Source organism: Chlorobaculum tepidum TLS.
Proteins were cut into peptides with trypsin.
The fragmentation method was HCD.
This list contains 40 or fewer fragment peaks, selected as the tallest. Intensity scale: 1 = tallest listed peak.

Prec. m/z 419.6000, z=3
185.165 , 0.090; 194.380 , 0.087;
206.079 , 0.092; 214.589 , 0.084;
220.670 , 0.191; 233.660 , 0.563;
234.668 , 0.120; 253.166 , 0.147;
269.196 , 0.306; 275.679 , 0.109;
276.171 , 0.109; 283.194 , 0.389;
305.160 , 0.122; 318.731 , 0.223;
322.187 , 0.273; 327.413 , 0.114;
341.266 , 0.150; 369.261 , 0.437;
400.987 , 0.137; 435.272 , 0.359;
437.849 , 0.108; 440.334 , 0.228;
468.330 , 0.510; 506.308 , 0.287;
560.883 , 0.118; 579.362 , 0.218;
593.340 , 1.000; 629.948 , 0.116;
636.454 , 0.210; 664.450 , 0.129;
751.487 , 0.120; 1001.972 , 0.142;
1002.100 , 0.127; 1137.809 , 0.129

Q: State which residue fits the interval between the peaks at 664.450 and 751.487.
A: The step is 87.037; serine (S) has residue mass 87.032 and matches it.

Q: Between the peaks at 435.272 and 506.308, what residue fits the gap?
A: A residue mass of 71.037, that of alanine (A), matches the observed gap of 71.036.

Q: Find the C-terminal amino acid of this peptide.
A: Arginine, symbol R.

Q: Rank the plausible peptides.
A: VLRVPVSALFR
Assignment confidence: near certain, 99%

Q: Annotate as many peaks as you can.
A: a2 185.17 | b4^2 234.67 | b5^2 283.19 | y2-17 305.16 | y2 322.19 | a3 341.27 | b3 369.26 | y3 435.27 | a4 440.33 | b4 468.33 | y4 506.31 | y10^2 579.36 | y5 593.34 | a6 636.45 | b6 664.45 | b7 751.49